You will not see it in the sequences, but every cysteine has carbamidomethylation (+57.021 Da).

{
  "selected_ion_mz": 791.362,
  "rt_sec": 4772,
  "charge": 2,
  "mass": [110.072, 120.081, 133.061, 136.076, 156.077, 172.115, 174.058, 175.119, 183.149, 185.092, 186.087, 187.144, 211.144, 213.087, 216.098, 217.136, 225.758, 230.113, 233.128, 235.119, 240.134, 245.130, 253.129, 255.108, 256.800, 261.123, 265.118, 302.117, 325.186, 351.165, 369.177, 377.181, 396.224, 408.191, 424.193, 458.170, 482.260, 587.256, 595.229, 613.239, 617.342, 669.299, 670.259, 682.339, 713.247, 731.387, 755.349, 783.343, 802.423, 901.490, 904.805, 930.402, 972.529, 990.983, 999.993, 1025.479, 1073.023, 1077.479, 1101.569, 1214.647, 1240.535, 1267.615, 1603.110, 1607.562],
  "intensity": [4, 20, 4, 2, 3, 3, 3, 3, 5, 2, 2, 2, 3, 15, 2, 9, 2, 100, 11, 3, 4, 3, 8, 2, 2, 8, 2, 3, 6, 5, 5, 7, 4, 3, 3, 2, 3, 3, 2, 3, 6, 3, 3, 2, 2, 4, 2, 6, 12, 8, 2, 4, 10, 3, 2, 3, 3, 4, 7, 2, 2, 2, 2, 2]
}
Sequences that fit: {"MLPYFTNQYGNPH": 0.98}
Formula: C73H100N18O20S
Bonds covered: 8 of 12
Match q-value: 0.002
Source protein: cysteine desulfurase (A0A0F7SNJ2)
Position in protein: 92-104
Neutral mass: 1580.709 Da
Cleavage: one end was not made by the enzyme
Explained peaks:
120.081	imm. F
217.136	a2
253.129	y2
1077.479	y9
110.072	imm. H
930.402	y8
156.077	y1
424.193	y4
587.256	y5
235.119	y2-18
245.130	b2
669.299	y11^2
136.076	imm. Y
1240.535	y10

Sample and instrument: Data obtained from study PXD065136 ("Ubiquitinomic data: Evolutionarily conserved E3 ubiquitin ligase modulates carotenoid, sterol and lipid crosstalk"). Material from Phaffia rhodozyma was analysed. Proteins were proteolysed with trypsin. How were the spectra acquired? On Q Exactive HF-X, using HCD.